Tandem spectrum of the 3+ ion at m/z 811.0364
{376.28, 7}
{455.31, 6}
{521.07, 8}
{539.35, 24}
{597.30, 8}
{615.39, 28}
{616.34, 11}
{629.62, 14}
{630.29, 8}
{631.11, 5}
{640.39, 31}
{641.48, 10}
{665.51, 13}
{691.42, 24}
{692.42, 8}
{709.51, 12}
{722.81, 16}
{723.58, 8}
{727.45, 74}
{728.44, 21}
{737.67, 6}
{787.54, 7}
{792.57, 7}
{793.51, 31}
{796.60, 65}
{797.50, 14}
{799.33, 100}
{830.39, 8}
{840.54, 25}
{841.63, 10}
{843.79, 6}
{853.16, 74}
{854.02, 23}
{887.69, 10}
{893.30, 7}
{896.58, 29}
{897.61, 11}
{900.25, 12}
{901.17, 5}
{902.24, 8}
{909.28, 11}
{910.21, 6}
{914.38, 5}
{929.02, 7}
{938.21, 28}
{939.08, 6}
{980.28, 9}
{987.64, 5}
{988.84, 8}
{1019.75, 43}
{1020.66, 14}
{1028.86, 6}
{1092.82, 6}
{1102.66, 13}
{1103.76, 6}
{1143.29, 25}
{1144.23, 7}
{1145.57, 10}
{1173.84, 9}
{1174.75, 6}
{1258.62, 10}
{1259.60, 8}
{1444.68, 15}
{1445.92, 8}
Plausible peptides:
#1 FGSYC[+57.0215]PTTC[+71.0371]GIADFLSTYQTK	0.70
Ions assigned:
376.28 → y3
455.31 → b4
539.35 → y4
597.30 → b5-H2O
615.39 → b5
616.34 → b5 13C
640.39 → y5
641.48 → y5 13C
665.51 → b12 2+
709.51 → y6-H2O
722.81 → b13 2+
727.45 → y6
728.44 → y6 13C
787.54 → b14-H2O 2+
796.60 → b14 2+
840.54 → y7
841.63 → y7 13C
853.16 → b15 2+
887.69 → b16-H2O 2+
896.58 → b16 2+
900.25 → y16-H2O 2+
909.28 → y16 2+
914.38 → b8
938.21 → b17-H2O 2+
980.28 → y17-H2O 2+
987.64 → y8
1019.75 → b18-H2O 2+
1092.82 → b19 2+
1102.66 → y9
1103.76 → y9 13C
1143.29 → b20 2+
1145.57 → b10
1258.62 → b11
1259.60 → b11 13C
1444.68 → b13

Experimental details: Species sampled: Homo sapiens. Recorded for this sample: material: carotid atherosclerotic plaque tissue; clinical group: carotid atherosclerosis; method: SDS-PAGE in-gel tryptic digest, label-free LC-MS/MS; fraction: gel band 4. The digesting enzyme was trypsin. The data were collected using CID fragmentation. The fragment scans are low resolution (about ±0.5 m/z).